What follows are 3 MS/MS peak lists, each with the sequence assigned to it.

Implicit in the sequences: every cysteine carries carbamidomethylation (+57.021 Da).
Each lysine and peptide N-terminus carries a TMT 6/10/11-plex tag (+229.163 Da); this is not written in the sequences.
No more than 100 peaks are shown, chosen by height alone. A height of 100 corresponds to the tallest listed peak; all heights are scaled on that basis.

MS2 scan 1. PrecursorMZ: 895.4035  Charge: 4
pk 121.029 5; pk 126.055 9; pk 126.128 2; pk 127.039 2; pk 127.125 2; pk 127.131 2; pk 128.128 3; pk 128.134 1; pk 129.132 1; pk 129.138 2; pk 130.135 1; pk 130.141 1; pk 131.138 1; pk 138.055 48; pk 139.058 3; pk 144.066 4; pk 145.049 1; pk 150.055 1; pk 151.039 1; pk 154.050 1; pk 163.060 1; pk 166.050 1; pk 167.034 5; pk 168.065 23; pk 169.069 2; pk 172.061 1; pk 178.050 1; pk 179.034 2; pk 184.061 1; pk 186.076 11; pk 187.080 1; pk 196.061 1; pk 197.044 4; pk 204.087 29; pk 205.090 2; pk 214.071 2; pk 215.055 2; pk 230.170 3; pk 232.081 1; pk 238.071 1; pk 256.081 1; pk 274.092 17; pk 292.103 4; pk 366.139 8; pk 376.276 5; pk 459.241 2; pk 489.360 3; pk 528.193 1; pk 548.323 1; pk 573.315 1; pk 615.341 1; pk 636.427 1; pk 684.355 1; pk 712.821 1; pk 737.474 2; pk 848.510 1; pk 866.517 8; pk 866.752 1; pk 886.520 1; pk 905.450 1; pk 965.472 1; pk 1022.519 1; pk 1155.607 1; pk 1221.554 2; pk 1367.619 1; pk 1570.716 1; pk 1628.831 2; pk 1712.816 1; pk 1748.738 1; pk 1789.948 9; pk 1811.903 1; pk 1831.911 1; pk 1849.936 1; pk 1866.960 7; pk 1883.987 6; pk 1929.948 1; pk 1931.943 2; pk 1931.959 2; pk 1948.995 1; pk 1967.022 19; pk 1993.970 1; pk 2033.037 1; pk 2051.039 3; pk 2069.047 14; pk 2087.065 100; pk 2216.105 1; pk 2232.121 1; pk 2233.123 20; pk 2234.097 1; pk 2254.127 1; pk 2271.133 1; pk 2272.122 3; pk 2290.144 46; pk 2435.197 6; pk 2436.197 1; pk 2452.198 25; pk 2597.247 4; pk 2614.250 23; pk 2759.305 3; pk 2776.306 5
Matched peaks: y1 376.276; y2 489.360; y3 636.427; y4 737.474; y5 866.517; b2 459.241; HexNAc fragment oxonium 138.055; HexNAc fragment oxonium 144.066; HexNAc-2H2O oxonium 168.065; HexNAc-H2O oxonium 186.076; HexNAc oxonium 204.087; NeuAc-H2O oxonium 274.092; NeuAc oxonium 292.103; HexHexNAc oxonium 366.139; Y0 1883.987; Y1 2087.065; Y1+Fuc 2233.123; Y2 2290.144; Y3 2452.198; Y4 2614.250; Y5 2776.306; intact tag 230.170; tag reporter 126.128; tag reporter 127.125; tag reporter 127.131; tag reporter 128.128; tag reporter 128.134; tag reporter 129.132; tag reporter 129.138; tag reporter 130.135; tag reporter 130.141; tag reporter 131.138; HexNAc fragment oxonium 13C 139.058; HexNAc-2H2O oxonium 13C 169.069; HexNAc-H2O oxonium 13C 187.080; HexNAc oxonium 13C 205.090
Best match: NDRN[Glycan:HexNAc3Hex4Fuc1NeuAc1]SSDETFLK (90%)
Mods: an N-glycan of composition HexNAc3Hex4Fuc1NeuAc1 on N4 | Theoretical neutral mass: 3577.5818 Da | Precursor error: +0.9 ppm | Bond coverage: 6 of 11

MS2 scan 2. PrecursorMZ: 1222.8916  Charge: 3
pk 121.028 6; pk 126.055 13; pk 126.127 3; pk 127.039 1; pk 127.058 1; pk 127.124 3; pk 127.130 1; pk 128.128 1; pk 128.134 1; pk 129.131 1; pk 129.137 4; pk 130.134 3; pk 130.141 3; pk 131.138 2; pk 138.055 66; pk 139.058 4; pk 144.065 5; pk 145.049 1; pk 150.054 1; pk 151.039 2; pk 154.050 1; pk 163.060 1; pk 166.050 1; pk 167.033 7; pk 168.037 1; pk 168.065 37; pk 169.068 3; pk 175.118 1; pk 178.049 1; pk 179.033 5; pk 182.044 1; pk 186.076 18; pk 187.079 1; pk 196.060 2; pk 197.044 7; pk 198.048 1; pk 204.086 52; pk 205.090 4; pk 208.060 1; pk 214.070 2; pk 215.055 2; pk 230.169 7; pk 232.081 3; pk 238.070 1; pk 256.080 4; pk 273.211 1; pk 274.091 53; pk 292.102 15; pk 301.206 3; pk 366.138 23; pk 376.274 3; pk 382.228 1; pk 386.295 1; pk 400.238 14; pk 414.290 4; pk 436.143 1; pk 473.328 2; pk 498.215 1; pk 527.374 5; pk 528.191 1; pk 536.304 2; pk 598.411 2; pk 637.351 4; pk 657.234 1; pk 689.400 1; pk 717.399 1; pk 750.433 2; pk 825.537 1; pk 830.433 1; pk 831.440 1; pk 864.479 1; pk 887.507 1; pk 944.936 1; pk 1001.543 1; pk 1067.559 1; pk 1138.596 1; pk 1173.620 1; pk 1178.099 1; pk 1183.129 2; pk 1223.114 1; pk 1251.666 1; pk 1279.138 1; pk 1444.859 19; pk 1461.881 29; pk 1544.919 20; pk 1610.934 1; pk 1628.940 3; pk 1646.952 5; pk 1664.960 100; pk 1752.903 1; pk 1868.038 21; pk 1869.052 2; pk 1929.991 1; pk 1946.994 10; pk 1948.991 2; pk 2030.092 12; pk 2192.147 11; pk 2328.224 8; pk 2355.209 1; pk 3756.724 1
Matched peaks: y1 376.274; y2 536.304; y3 637.351; y4 750.433; b1 301.206; b2 414.290; b3 527.374; b4 598.411; a2 386.295; HexNAc fragment oxonium 138.055; HexNAc fragment oxonium 144.065; HexNAc-2H2O oxonium 168.065; HexNAc-H2O oxonium 186.076; HexNAc oxonium 204.086; NeuAc-H2O oxonium 274.091; NeuAc oxonium 292.102; HexHexNAc oxonium 366.138; Hex2HexNAc oxonium 528.191; Y0 1461.881; Y1 1664.960; Y2 1868.038; Y3 2030.092; Y4 2192.147; intact tag 230.169; tag reporter 126.127; tag reporter 127.124; tag reporter 127.130; tag reporter 128.128; tag reporter 128.134; tag reporter 129.131; tag reporter 129.137; tag reporter 130.134; tag reporter 130.141; tag reporter 131.138; HexNAc fragment oxonium 13C 139.058; HexNAc-2H2O oxonium 13C 169.068; HexNAc-H2O oxonium 13C 187.079; HexNAc oxonium 13C 205.090; Y2 13C 1869.052
Best match: AIIAN[Glycan:HexNAc4Hex5NeuAc2]LTCK (90%)
Mods: an N-glycan of composition HexNAc4Hex5NeuAc2 on N5 | Theoretical neutral mass: 3665.6515 Da | Precursor error: +0.4 ppm | Bond coverage: 8 of 8

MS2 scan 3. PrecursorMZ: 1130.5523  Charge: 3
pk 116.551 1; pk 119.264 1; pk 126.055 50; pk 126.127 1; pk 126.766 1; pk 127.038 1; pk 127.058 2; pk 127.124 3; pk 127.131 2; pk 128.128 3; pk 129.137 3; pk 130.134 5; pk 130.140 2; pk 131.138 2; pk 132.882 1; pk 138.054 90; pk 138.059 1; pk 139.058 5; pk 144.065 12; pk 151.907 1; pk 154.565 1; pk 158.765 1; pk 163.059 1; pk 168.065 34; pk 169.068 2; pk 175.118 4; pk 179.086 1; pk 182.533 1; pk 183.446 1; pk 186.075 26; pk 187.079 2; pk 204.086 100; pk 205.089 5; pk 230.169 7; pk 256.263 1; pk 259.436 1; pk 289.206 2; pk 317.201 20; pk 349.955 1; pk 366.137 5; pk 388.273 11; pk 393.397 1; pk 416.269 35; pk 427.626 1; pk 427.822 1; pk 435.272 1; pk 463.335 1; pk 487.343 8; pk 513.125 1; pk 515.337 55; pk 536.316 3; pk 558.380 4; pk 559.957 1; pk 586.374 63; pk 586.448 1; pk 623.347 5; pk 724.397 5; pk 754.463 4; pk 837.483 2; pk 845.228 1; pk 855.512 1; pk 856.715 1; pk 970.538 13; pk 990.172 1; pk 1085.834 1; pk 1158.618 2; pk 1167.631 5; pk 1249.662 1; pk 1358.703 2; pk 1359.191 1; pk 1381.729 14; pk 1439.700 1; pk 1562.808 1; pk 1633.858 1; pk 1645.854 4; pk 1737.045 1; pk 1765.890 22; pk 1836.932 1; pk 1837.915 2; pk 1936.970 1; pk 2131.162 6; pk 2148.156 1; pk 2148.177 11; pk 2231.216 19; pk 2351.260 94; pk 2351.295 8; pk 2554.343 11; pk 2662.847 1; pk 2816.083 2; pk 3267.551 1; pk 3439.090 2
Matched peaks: y1 175.118; y3 435.272; y4 536.316; y5 623.347; y6 724.397; y7 837.483; y15 1562.808; y16 1633.858; b1 317.201; b2 416.269; b3 515.337; b4 586.374; b6 754.463; b7 855.512; b8 970.538; a1 289.206; a2 388.273; a3 487.343; a4 558.380; HexNAc fragment oxonium 138.054; HexNAc fragment oxonium 144.065; HexNAc-2H2O oxonium 168.065; HexNAc-H2O oxonium 186.075; HexNAc oxonium 204.086; HexHexNAc oxonium 366.137; Y3^2+ 1358.703; Y0 2148.177; Y1 2351.260; Y2 2554.343; intact tag 230.169; tag reporter 126.127; tag reporter 127.124; tag reporter 127.131; tag reporter 128.128; tag reporter 129.137; tag reporter 130.134; tag reporter 130.140; tag reporter 131.138; HexNAc fragment oxonium 13C 139.058; HexNAc-2H2O oxonium 13C 169.068; HexNAc-H2O oxonium 13C 187.079; HexNAc oxonium 13C 205.089
Best match: SVVAPATDGGLNLTSTFLR plus an N-glycan near 1241 Da; its composition is open (90%)

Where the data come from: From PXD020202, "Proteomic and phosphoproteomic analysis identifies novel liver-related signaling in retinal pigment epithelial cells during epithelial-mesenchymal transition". Sample organism: Homo sapiens. Digestion was done with trypsin. Instrument = Q Exactive. The software merged each recognised isotope cluster into one peak at charge 1.